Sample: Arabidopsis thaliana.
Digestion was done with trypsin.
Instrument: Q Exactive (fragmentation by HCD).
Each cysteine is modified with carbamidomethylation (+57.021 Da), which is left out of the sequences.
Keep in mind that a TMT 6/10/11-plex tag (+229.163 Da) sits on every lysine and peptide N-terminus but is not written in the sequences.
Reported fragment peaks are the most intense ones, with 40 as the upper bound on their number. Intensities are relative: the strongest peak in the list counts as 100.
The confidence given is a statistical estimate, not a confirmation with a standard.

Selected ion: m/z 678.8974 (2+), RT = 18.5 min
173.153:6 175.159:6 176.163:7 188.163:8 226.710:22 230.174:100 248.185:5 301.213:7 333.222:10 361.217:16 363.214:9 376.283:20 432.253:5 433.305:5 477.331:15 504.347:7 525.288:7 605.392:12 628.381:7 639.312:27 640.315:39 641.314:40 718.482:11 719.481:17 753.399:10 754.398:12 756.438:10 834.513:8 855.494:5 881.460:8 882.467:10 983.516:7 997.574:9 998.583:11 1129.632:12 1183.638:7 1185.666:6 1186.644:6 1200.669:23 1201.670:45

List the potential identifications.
{"MYDIQTK": "firm, 99%"}

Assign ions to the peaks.
230.174 intact tag
639.312 b3
376.283 y1
361.217 b1
477.331 y2
605.392 y3
718.482 y4
333.222 a1

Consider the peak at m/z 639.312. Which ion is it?
m/z 639.312 represents b3, namely the first 3 residues (MYD), charge 1+.

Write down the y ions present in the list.
y1, y2, y3 and y4.

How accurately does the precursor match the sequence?
The computed m/z is 678.8835; the error is therefore +20.5 ppm.

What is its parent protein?
Large ribosomal subunit protein uL23z (RPL23AA, Q8LD46), residues 114 to 120 (not unique: other genes encoding it, 4).